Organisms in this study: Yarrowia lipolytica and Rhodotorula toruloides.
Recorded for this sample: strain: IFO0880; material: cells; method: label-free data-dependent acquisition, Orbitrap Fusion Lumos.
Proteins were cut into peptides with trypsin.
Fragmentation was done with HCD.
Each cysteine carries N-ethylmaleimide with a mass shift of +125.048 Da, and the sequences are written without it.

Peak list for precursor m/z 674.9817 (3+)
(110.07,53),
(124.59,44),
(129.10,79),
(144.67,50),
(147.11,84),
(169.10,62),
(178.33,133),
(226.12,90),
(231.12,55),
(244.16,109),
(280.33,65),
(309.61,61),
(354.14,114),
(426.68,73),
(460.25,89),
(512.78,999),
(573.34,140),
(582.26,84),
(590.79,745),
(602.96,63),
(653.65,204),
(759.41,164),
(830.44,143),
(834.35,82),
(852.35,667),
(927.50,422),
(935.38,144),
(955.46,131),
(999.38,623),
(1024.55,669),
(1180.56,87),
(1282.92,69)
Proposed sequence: TDHPEASGGM[Oxidation]PPAWLANQK
Confidence: confident
Formula: C87H131N25O29S
Calculated monoisotopic mass: 2021.9265 Da
Precursor error: -1.6 ppm
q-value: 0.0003
Measured neutral mass: 2021.923 Da
Fragment annotation: 110.07: imm. H, 129.10: y(1)-18, 147.11: y(1), 169.10: int PA, 354.14: b(3), 426.68: b(9)^2, 460.25: y(4), 512.78: y(9)^2, 573.34: y(5), 602.96: y(17)^3, 653.65: precursor-64^3, 759.41: y(6), 830.44: y(7), 834.35: b(9)-18, 852.35: b(9), 927.50: y(8), 935.38: b(10)-64, 999.38: b(10), 1024.55: y(9)